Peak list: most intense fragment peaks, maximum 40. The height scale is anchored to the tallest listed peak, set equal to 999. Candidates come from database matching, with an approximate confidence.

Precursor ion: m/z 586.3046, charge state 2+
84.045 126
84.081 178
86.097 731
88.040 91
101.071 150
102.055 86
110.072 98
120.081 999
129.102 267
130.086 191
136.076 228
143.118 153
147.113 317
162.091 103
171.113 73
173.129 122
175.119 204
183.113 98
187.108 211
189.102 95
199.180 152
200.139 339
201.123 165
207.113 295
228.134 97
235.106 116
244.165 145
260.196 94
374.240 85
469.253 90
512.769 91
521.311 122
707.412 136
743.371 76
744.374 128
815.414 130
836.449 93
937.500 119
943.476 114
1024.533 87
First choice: FSTEK(cm)FNLK (prob. 75%)
Measured neutral mass: 1170.595 Da
Peak annotations: 84.05 Imm-E-H2O, 84.08 Imm-K-NH3, 86.10 Imm-L/I, 102.06 Imm-E, 120.08 Imm-F, 129.10 y1-H2O, 130.09 y1-NH3, 147.11 y1, 200.14 int(NL-CO), 207.11 a2, 228.13 int(NL), 235.11 b2, 260.20 y2, 374.24 y3, 469.25 y7++, 512.77 y8++, 521.31 y4, 707.41 y5, 836.45 y6, 937.50 y7, 1024.53 y8

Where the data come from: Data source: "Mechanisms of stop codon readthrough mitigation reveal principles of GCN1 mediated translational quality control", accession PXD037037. Organisms in this study: Caenorhabditis elegans and Homo sapiens. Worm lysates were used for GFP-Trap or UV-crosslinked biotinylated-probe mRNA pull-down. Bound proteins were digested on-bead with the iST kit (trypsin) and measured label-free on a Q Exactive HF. Proteolysis: trypsin. Instrument: Q Exactive HF; fragmentation: HCD.